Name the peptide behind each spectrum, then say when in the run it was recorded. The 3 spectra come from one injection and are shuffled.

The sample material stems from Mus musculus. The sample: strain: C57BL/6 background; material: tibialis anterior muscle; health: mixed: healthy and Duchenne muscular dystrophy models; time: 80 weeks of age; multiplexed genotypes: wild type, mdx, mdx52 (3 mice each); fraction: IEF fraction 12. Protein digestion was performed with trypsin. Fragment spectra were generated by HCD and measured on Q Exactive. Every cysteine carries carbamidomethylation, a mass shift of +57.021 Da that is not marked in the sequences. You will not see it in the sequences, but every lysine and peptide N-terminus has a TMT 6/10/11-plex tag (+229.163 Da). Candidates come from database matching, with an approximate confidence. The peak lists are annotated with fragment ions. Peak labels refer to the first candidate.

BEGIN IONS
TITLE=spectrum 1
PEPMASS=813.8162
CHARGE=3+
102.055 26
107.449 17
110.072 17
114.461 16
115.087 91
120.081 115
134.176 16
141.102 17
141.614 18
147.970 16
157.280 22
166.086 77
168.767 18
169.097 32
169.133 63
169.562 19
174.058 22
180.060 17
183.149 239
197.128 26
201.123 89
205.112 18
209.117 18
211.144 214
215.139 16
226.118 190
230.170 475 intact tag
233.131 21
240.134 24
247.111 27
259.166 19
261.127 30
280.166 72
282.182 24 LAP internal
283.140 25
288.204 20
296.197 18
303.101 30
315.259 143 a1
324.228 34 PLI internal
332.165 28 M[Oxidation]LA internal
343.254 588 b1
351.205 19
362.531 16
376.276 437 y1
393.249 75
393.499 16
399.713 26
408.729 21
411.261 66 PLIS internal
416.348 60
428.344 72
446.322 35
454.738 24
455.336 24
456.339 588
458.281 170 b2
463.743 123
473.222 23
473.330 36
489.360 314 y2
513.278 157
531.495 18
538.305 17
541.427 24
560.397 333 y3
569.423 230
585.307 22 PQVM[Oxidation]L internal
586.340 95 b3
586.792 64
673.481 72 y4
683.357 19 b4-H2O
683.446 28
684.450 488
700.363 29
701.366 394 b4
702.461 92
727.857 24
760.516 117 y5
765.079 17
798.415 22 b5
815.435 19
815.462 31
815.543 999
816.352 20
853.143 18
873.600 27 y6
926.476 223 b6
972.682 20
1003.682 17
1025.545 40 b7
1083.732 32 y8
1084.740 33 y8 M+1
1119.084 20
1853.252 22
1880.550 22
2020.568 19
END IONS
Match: IN[Deamidated]QDPQVM[Oxidation]LAPLISIALK
Estimated probability: 98%
Lower-ranked matches: n/a
Recorded at 60.9 min

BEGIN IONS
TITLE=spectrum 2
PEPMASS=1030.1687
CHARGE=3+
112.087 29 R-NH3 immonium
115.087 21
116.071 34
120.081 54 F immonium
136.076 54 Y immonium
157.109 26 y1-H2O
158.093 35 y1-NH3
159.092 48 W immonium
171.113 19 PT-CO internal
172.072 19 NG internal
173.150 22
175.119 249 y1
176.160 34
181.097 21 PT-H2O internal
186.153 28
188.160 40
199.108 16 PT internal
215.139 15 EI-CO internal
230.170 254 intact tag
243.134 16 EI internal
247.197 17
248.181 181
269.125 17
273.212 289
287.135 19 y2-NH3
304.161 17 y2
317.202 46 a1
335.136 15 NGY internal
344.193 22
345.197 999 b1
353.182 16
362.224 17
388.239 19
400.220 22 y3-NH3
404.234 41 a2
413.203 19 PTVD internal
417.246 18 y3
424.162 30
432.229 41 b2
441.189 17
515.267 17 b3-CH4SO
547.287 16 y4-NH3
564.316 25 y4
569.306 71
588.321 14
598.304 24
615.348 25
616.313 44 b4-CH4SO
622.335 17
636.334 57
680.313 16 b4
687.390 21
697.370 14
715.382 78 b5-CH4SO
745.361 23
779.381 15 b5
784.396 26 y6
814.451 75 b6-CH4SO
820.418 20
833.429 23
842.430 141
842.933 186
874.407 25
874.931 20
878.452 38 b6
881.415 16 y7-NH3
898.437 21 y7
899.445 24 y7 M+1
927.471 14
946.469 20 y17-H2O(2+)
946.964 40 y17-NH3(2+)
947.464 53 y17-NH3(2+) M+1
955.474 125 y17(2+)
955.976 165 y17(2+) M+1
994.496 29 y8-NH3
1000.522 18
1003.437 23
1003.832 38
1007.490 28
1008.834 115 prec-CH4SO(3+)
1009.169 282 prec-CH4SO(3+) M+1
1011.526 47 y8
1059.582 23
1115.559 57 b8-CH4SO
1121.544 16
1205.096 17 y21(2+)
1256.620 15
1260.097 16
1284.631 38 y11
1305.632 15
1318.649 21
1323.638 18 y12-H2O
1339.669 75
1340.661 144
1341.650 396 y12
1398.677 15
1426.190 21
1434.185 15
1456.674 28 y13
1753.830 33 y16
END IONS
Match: N[Deamidated]SM[Oxidation]TVVWDRPTVDGGSEINGYFLER
Estimated probability: 98%
Lower-ranked matches: n/a
Recorded at 51.9 min

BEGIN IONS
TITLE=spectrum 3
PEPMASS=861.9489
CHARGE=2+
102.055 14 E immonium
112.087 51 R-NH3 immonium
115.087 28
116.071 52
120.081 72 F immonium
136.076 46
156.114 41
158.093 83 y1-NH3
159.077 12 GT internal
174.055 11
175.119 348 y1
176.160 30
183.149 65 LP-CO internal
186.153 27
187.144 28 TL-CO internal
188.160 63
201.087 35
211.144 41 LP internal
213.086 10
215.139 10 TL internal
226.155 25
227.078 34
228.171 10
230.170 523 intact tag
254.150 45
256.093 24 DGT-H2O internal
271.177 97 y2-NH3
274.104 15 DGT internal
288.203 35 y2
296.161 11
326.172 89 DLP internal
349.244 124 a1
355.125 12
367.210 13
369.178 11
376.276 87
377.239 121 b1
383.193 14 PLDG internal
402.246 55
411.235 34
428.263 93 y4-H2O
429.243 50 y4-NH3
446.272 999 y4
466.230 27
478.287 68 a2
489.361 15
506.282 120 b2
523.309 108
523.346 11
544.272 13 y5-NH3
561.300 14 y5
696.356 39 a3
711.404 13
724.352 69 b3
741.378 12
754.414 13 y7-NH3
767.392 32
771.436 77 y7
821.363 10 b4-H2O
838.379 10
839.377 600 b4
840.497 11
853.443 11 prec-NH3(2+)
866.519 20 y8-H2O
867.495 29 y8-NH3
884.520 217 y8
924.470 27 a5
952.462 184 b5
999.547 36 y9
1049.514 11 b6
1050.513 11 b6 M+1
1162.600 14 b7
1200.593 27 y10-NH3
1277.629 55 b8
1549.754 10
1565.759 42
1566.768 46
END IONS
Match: FEW[Dioxidation]DLPLDGTLR
Estimated probability: 90%
Lower-ranked matches: n/a
Recorded at 57.8 min